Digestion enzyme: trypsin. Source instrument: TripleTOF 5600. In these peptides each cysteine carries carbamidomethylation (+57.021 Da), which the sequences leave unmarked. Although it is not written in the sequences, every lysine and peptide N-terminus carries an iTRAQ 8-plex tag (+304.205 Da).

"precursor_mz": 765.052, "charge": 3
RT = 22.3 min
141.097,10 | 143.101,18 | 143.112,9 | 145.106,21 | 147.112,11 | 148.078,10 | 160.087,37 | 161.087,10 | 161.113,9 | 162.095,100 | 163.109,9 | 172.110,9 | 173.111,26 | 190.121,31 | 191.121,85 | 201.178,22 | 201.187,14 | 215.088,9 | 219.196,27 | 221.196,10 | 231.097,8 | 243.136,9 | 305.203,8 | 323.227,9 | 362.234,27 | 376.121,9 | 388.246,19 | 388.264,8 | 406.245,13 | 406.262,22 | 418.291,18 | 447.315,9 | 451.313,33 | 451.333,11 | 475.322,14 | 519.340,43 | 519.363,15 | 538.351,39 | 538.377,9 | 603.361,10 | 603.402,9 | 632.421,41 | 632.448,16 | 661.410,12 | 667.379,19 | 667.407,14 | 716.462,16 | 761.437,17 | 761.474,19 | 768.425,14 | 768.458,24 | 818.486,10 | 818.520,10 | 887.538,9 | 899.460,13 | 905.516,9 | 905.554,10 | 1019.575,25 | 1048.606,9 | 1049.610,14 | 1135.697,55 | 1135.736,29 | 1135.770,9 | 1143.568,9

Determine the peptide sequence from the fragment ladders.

The precursor, m/z 765.052 with charge state 3+, has neutral mass 2292.134 Da.

y ladder, read from the C-terminal end, beginning with water plus a proton (19.018):
y1 451.313: +432.295 = K(+304.21)
y2 538.351: +87.038 = S
y3 667.379: +129.028 = E
y4 768.425: +101.046 = T
y5 899.460: +131.035 = M
Mass difference, last y ion to MH+: 1393.68 = a gap (residues unknown)

b series, N-terminal end first, starting from the mass of a proton (1.007):
b1 406.262: +405.255 = T with the terminal +304.21
b2 519.340: +113.078 = L/I
b3 632.421: +113.081 = L/I
b4 761.474: +129.053 = E
b5 818.486: +57.012 = G
b6 905.516: +87.030 = S
b7 1019.575: +114.059 = N

Given the precursor mass, the b ion at 1019.575 and the y ion at 899.460 break bonds that are 375.11 apart: a gap (residues unknown)

Together the steps give TLLEGSN(375.11 Da)MTESK, with each open stretch written as its mass. I and L are not distinguished.

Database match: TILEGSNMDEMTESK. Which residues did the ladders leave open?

375.11 = MDE (calculated 375.110)
Calculated mass 2292.144 Da; observed 2292.134 Da.

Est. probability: 0.99
Annotation: 406.26 (b1+), 451.31 (y1+), 519.34 (b2+), 538.35 (y2+), 632.42 (b3+), 667.38 (y3+), 761.47 (b4+), 768.43 (y4+), 818.49 (b5+), 899.46 (y5+), 905.52 (b6+), 1019.58 (b7+), 1143.57 (y7+)